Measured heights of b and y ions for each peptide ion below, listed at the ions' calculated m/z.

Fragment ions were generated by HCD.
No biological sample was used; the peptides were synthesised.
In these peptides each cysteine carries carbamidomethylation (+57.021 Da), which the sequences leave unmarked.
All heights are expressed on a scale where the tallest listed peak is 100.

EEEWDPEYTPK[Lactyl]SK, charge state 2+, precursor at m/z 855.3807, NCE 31
```
#1 147.113;5.14 y1+
#2 234.145;6.41 y2+
#3 259.092;30.44 b2+
#4 388.135;26.98 b3+
#5 434.261;4.35 y3+
#6 462.737;0.65 y7++
#7 511.264;15.34 y8++
#8 531.314;100.00 y4+
#9 568.777;0.54 y9++
#10 574.214;4.11 b4+
#11 632.361;26.61 y5+
#12 689.241;8.45 b5+
#13 726.338;1.39 y11++
#14 786.294;1.19 b6+
#15 790.859;0.26 y12++
#16 795.425;17.76 y6+
#17 915.337;0.32 b7+
#18 924.467;7.65 y7+
#19 1021.520;95.65 y8+
#20 1136.547;20.51 y9+
#21 1179.448;0.54 b9+
#22 1322.626;7.15 y10+
#23 1451.669;0.95 y11+
```

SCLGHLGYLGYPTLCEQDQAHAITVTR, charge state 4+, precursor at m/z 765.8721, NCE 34
```
#1 175.119;100.00 y1+
#2 248.070;6.24 b2+
#3 276.167;17.14 y2+
#4 375.235;12.35 y3+
#5 399.235;14.77 y7++
#6 476.283;47.00 y4+
#7 498.783;11.00 y9++
#8 555.234;15.37 b5+
#9 556.296;9.93 y10++
#10 589.367;28.86 y5+
#11 613.972;35.35 y16+++
#12 620.326;8.43 y11++
#13 660.404;41.33 y6+
#14 668.318;14.45 b6+
#15 668.327;14.45 y17+++
#16 684.847;14.99 y12++
#17 725.340;13.95 b7+
#18 764.862;49.51 y13++
#19 766.882;88.92 b14++
#20 797.463;39.36 y7+
#21 821.404;40.48 y14++
#22 862.402;24.32 b23+++
#23 868.500;20.78 y8+
#24 871.928;46.26 y15++
#25 888.403;31.10 b8+
#26 920.455;58.64 y16++
#27 996.559;23.43 y9+
#28 1001.487;17.19 b9+
#29 1058.509;83.69 b10+
#30 1111.585;34.57 y10+
#31 1221.572;38.92 b11+
#32 1239.644;24.45 y11+
#33 1368.687;15.12 y12+
#34 1528.717;17.09 y13+
```

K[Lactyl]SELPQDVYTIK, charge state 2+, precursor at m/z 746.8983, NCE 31
```
#1 147.113;14.73 y1+
#2 260.197;4.95 y2+
#3 288.155;69.87 b2+
#4 361.245;6.69 y3+
#5 378.200;1.51 b6++
#6 417.198;100.00 b3+
#7 482.261;7.46 y8++
#8 485.248;8.98 b8++
#9 524.308;17.37 y4+
#10 623.376;6.24 y5+
#11 738.403;17.74 y6+
#12 755.393;2.52 b6+
#13 866.462;4.81 y7+
#14 870.420;3.49 b7+
#15 963.515;90.09 y8+
#16 969.489;1.12 b8+
#17 1076.599;6.88 y9+
#18 1205.641;10.53 y10+
#19 1292.673;12.29 y11+
```

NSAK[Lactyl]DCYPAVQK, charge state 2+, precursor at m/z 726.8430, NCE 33
```
#1 147.113;16.55 y1+
#2 202.082;45.19 b2+
#3 273.119;34.86 b3+
#4 275.171;26.20 y2+
#5 374.240;24.34 y3+
#6 445.277;7.90 y4+
#7 473.235;8.60 b4+
#8 542.330;100.00 y5+
#9 588.262;4.09 b5+
```

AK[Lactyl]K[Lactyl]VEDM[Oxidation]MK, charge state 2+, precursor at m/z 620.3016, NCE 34
```
#1 147.113;15.86 y1+
#2 272.160;9.92 b2+
#3 425.189;2.22 y3+
#4 472.277;2.22 b3+
#5 484.725;14.05 y7++
#6 584.783;3.07 y8++
#7 669.258;2.73 y5+
#8 768.327;100.00 y6+
#9 968.443;59.03 y7+
#10 1168.559;3.70 y8+
```

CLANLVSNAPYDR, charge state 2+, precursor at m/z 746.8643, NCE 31
```
#1 175.119;100.00 y1+
#2 274.122;31.98 b2+
#3 290.146;8.84 y2+
#4 345.159;44.24 b3+
#5 453.209;14.51 y3+
#6 459.202;15.31 b4+
#7 461.225;5.46 y8++
#8 550.262;31.88 y4+
#9 572.286;11.73 b5+
#10 574.788;1.80 y10++
#11 666.849;1.16 y12++
#12 735.342;10.42 y6+
#13 822.374;34.96 y7+
#14 872.429;14.36 b8+
#15 921.442;38.11 y8+
#16 943.467;2.05 b9+
#17 1034.526;25.02 y9+
#18 1148.569;21.01 y10+
#19 1219.607;18.73 y11+
```

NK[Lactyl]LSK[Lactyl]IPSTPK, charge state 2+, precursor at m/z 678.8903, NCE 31
```
#1 147.113;10.52 y1+
#2 244.166;37.55 y2+
#3 265.153;1.89 y5++
#4 315.166;100.00 b2+
#5 345.213;6.49 y3+
#6 421.753;0.11 y7++
#7 428.250;24.22 b3+
#8 432.245;1.08 y4+
#9 465.269;2.28 y8++
#10 515.282;8.64 b4+
#11 521.811;0.57 y9++
#12 529.298;73.19 y5+
#13 621.869;0.74 y10++
#14 642.382;12.18 y6+
#15 715.398;3.83 b5+
#16 828.483;3.04 b6+
#17 842.498;6.10 y7+
#18 925.535;0.72 b7+
#19 929.530;42.87 y8+
#20 1042.614;38.18 y9+
```

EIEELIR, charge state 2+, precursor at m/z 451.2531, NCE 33
```
#1 175.119;85.99 y1+
#2 243.134;12.65 b2+
#3 288.203;77.69 y2+
#4 372.177;5.77 b3+
#5 401.287;42.50 y3+
#6 530.330;52.69 y4+
#7 659.372;100.00 y5+
#8 772.456;4.43 y6+
```

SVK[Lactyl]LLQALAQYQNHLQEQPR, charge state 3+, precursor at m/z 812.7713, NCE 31
```
#1 175.119;10.11 y1+
#2 187.108;12.34 b2+
#3 272.172;24.57 y2+
#4 371.229;0.27 b6++
#5 387.224;100.00 b3+
#6 400.230;22.57 y3+
#7 454.241;3.88 y7++
#8 500.308;22.74 b4+
#9 529.273;9.94 y4+
#10 575.292;1.15 y9++
#11 613.392;4.72 b5+
#12 656.823;11.94 y10++
#13 657.331;32.67 y5+
#14 720.853;7.68 y11++
#15 741.451;0.38 b6+
#16 756.371;34.77 y12++
#17 770.416;12.72 y6+
#18 812.488;7.48 b7+
#19 812.913;29.81 y13++
#20 848.432;30.49 y14++
#21 907.474;5.82 y7+
#22 912.461;31.18 y15++
#23 925.572;1.13 b8+
#24 969.003;35.21 y16++
#25 1019.042;0.55 b17++
#26 1021.517;6.63 y8+
#27 1025.545;14.98 y17++
#28 1125.603;4.99 y18++
#29 1149.576;12.43 y9+
#30 1312.639;19.90 y10+
#31 1415.789;0.25 b12+
#32 1440.698;10.57 y11+
#33 1511.735;10.62 y12+
#34 1624.819;0.73 y13+
#35 1695.856;3.99 y14+
```

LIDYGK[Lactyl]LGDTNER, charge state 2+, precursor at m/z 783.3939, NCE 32
```
#1 175.119;20.47 y1+
#2 227.175;40.41 b2+
#3 304.162;2.53 y2+
#4 342.202;50.29 b3+
#5 418.204;4.21 y3+
#6 502.754;1.42 y8++
#7 505.266;3.58 b4+
#8 519.252;38.33 y4+
#9 531.265;0.92 y9++
#10 562.287;4.57 b5+
#11 612.796;1.86 y10++
#12 634.279;12.94 y5+
#13 691.301;100.00 y6+
#14 696.338;0.97 b12++
#15 726.852;0.51 y12++
#16 762.403;7.66 b6+
#17 804.385;75.59 y7+
#18 875.487;0.13 b7+
#19 932.509;1.29 b8+
#20 1004.501;14.77 y8+
#21 1047.536;0.21 b9+
#22 1061.522;54.59 y9+
#23 1224.585;25.22 y10+
#24 1262.626;0.60 b11+
#25 1339.612;49.83 y11+
#26 1452.697;0.71 y12+
```